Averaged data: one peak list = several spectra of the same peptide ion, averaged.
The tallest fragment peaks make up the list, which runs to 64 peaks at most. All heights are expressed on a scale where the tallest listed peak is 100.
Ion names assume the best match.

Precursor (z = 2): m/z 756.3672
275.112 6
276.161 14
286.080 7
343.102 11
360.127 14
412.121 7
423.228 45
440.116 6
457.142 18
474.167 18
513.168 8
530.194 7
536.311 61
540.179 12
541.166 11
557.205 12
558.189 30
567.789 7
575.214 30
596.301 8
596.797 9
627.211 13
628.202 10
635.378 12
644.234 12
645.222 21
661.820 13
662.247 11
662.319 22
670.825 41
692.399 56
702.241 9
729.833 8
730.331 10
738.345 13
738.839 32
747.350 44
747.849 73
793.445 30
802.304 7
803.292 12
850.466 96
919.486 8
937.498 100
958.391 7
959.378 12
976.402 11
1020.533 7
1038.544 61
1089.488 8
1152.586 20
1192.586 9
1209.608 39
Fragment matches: y2 +TR (276.161); y3 +F (423.228); y4 +L (536.311); y5 +V (635.378); y6 +G (692.399); y7 +T (793.445); y8 +G (850.466); y9 +S (937.498); y10 +T (1038.544); y11 +N (1152.586); y12 +G (1209.608); y13++ +M (670.825); b4 (360.127); b5 +N (474.167); b6 +T (575.214); b7 +S (662.247); b11 (976.402); b12 +L (1089.488); y9-H2O (919.486); y10-H2O (1020.533); y11-H2O++ (567.789); y12-NH3 (1192.586); y12-H2O++ (596.301); y12-NH3++ (596.797); y13-H2O++ (661.820); y13-NH3++ (662.319); b3-NH3 (286.080); b4-NH3 (343.102); b5-NH3 (457.142); b6-H2O (557.205); b6-NH3 (558.189); b7-H2O (644.234); b7-NH3 (645.222); b8-NH3 (702.241); b9-H2O (802.304); b9-NH3 (803.292); b11-H2O (958.391); b11-NH3 (959.378); a3 (275.112); parent-H2O++ (747.350); parent-NH3++ (747.849)
Proposed peptide: GNMGNTSGTGVLFTR
Posterior probability: 99%
PTMs: none | Chemical formula: C62H102N20O22S | Calculated mass: 1510.7198 Da | Cleavages seen: 12 of 14 | Order not fixed by the main ion series: G1-N2, T14-R15

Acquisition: The sample comes from Zea mays. The spectra were recorded with CID fragmentation.